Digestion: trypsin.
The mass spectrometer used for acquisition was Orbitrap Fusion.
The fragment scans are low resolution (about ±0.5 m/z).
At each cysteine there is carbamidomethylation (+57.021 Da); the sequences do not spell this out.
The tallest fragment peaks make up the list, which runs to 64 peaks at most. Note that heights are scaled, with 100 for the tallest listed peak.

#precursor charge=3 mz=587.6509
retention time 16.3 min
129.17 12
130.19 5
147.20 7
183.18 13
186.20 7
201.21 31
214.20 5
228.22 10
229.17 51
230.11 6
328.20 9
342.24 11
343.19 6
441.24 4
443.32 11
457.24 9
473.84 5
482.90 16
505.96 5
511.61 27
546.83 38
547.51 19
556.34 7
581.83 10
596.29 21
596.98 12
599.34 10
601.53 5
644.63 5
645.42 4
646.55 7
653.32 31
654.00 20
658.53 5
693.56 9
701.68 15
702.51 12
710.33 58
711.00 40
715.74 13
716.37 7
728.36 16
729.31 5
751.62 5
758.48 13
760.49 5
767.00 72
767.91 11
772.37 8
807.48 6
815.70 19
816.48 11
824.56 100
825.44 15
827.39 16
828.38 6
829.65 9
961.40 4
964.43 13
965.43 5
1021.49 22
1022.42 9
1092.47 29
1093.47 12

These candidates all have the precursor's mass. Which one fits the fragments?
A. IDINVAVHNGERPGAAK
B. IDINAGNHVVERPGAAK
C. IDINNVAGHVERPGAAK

C, which is IDINNVAGHVERPGAAK.

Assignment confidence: firm
Peaks accounted for:
* 201.21 = a2
* 229.17 = b2
* 328.20 = y4-H2O
* 342.24 = b3
* 443.32 = y5
* 482.90 = y9(2+)
* 511.61 = y15(3+) or y10(2+)
* 546.83 = y11(2+)
* 596.29 = y12(2+)
* 599.34 = y6
* 653.32 = y13(2+)
* 710.33 = y14(2+)
* 728.36 = y7
* 729.31 = y7 isotope
* 767.00 = y15(2+)
* 772.37 = b15(2+)
* 824.56 = y16(2+)
* 827.39 = y8
* 828.38 = y8 isotope
* 964.43 = y9
* 965.43 = y9 isotope
* 1021.49 = y10
* 1022.42 = y10 isotope
* 1092.47 = y11
* 1093.47 = y11 isotope